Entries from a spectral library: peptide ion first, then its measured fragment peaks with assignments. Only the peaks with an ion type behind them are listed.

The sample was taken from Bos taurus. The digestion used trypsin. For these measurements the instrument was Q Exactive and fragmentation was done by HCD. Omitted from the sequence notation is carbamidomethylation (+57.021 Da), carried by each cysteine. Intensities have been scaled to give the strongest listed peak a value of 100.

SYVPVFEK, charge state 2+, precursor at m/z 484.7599
147.113 24 y1+
223.108 100 a2+
251.102 62 b2+
344.198 6 int. PVF
423.225 21 y3+
473.240 12 int. PVFE
619.345 69 y5+
718.413 28 y6+
Est. probability: 95%